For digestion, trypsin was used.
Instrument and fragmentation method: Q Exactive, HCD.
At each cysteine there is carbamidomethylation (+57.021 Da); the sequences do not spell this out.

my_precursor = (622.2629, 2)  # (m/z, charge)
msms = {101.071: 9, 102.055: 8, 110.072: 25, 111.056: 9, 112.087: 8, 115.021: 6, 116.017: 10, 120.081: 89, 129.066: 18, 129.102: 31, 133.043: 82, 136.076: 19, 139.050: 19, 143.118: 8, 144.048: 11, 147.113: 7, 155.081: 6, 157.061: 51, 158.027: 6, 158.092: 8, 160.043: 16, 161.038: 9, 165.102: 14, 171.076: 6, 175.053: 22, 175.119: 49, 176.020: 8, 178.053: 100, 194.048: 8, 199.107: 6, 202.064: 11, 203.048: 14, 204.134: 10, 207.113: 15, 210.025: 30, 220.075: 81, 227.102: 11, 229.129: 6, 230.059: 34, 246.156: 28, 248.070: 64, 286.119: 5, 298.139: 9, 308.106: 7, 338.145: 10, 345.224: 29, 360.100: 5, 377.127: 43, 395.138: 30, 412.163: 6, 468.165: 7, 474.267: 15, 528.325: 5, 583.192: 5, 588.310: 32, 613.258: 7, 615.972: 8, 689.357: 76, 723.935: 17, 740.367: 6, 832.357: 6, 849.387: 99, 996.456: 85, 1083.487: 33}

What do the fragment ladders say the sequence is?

The precursor has m/z 622.2629 and charge 2+, which gives a neutral mass of 1242.511 Da.

y series, read from the C-terminus, beginning at water plus a proton (19.018):
y1 175.119: +156.101 = R
y2 246.156: +71.037 = A
y3 345.224: +99.068 = V
y4 474.267: +129.043 = E
y5 588.310: +114.043 = N
y6 689.357: +101.047 = T
y7 849.387: +160.030 = C(+57.02)
y8 996.456: +147.069 = F
y9 1083.487: +87.031 = S
Between the last y ion and the whole peptide (MH+): 160.03 = C(+57.02)

The b ions, taken from the N-terminus, build up from a proton (1.007):
b2 248.070: +247.063 = possibly C(+57.02) + S
b3 395.138: +147.068 = F

Matched peptide: CSFCTNEVAR. Calculated mass: 1242.512 Da.

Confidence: very strong, 99%
Peak identities: immonium E = 102.055, immonium R-17 = 112.087, immonium F = 120.081, a(1) = 133.043, y(1)-17 = 158.092, y(1) = 175.119, a(2) = 220.075, y(2)-17 = 229.129, b(2)-18 = 230.059, y(2) = 246.156, b(2) = 248.070, internal FC = 308.106, y(3) = 345.224, b(3)-18 = 377.127, b(3) = 395.138, y(4) = 474.267, y(5) = 588.310, p-18^2 = 613.258, y(6) = 689.357, y(7)-17 = 832.357, y(7) = 849.387, y(8) = 996.456, y(9) = 1083.487